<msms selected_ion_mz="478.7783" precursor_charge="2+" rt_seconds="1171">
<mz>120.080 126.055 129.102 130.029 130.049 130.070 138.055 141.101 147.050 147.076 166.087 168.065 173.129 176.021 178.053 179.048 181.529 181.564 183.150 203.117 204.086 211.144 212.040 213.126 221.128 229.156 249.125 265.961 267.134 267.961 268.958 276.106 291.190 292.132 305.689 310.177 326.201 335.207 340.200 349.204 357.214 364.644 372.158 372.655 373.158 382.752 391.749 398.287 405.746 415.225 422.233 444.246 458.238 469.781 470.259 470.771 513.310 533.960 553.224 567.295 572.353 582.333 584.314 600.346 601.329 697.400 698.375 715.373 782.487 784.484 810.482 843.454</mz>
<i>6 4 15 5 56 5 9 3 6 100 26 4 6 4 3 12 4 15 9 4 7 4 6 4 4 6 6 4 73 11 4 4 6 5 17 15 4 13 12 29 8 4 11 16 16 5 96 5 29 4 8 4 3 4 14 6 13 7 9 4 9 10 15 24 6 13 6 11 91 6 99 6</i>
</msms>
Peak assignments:
mz,ion
147.076,y1
357.214,y3
444.246,y4
715.373,y6
422.233,y7++
398.287,b3
513.310,b4
600.346,b5
697.400,b6
349.204,b6++
810.482,b7
405.746,b7++
130.049,y1-NH3
582.333,b5-H2O
340.200,b6-H2O++
572.353,a5
782.487,a7
183.150,int(PI-CO)
211.144,int(PI)
Likeliest peptide: IKRDSPIQ, probability 99%
PTMs: none; Elemental formula: C41H73N13O13; Calculated mass: 955.5451 Da; Share of listed intensity explained: 49%; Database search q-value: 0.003; Order taken from the database: none

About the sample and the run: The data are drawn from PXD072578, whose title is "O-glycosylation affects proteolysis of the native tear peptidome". This one is from Homo sapiens. Recorded for this sample: material: tear fluid; extract: endogenous peptides (10 kDa filtrate). Undigested sample; no protease applied. Instrument and fragmentation method: Orbitrap Eclipse, HCD.